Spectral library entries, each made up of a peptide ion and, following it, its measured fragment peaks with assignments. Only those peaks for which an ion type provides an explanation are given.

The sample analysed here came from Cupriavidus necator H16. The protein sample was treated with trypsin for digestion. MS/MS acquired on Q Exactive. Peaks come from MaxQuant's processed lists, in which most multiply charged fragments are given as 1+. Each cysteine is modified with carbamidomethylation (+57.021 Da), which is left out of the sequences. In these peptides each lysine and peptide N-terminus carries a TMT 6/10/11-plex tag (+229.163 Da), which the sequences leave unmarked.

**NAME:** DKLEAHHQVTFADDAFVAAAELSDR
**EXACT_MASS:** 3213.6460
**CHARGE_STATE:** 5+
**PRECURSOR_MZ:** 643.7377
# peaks
102.056 / 0.01 [Imm-E]
110.072 / 0.09 [Imm-H]
115.088 / 0.03 [internal AA-CO]
120.082 / 0.71 [Imm-F]
143.083 / 0.05 [internal AA]
143.119 / 0.02 [internal VA-CO]
158.093 / 0.02 [y1-NH3]
171.114 / 0.03 [internal VA]
175.120 / 0.14 [y1]
187.073 / 0.01 [internal AD]
201.088 / 0.03 [internal EA]
230.172 / 0.05 [cleaved tag]
290.147 / 0.02 [y2]
302.100 / 0.01 [internal ADD]
345.199 / 0.02 [b1]
360.153 / 0.02 [y3-NH3]
377.180 / 0.06 [y3]
472.797 / 0.02 [b4++]
490.264 / 0.10 [y4]
619.307 / 0.09 [y5]
690.343 / 0.15 [y6]
761.381 / 0.18 [y7]
832.418 / 0.22 [y8]
931.487 / 0.04 [y9]
1015.622 / 0.04 [b5]
1124.688 / 0.05 [a6]
1152.683 / 0.17 [b6]
1261.749 / 0.03 [a7]
1289.743 / 0.14 [b7]
1389.806 / 0.05 [a8]
1417.801 / 0.33 [b8]
1488.876 / 0.06 [a9]
1516.870 / 0.24 [b9]
1599.908 / 0.30 [b10-H2O]
1617.919 / 0.13 [b10]
1736.991 / 0.05 [a11]
1746.975 / 0.12 [b11-H2O]
1764.987 / 0.09 [b11]
1818.007 / 0.02 [b12-H2O]
1836.025 / 0.14 [b12]
1951.051 / 0.20 [b13]
2048.061 / 0.09 [b14-H2O]
2066.078 / 1.00 [b14]
2109.117 / 0.04 [a15]
2119.104 / 0.05 [b15-H2O]
2137.114 / 0.55 [b15]
Posterior probability: 99%